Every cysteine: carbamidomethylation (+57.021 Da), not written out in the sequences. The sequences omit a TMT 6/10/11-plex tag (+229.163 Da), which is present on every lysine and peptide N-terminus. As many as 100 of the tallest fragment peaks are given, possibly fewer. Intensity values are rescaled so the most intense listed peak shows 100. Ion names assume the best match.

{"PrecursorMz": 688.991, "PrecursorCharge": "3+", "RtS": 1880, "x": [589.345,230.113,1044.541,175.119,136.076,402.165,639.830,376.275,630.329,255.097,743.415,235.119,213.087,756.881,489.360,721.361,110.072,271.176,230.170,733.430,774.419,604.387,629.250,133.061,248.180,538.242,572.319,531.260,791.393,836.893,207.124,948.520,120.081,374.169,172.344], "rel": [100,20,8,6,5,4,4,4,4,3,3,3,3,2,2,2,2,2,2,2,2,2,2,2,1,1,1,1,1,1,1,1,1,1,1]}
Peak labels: y1 +N at 133.061, y2 +P at 230.113, b3 +GDE at 531.260, b4 +V at 630.329, b5 +I at 743.415, b8 +VSD at 1044.541, b10(2+) +PH at 639.830, b11(2+) +Y at 721.361, b12(2+) +A at 756.881, b13(2+) +C at 836.893, y2-NH3 at 213.087, int(PHYAC) at 629.250, immonium H at 110.072, immonium Y at 136.076, cleaved tag at 230.170
Sequence: GDEVIVSDPHYACYPN 0.99
Modifications: only the fixed ones
Formula: C88[13C]4H134N21[15N]O30S
Explained intensity: 30%
Termini: one end was not made by the enzyme

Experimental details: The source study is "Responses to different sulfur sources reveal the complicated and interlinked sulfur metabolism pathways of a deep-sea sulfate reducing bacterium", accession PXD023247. Sampled organism(s): Oceanidesulfovibrio marinus. The protein sample was treated with trypsin for digestion. Mass spectrometer: Q Exactive Plus. Fragmentation method: HCD.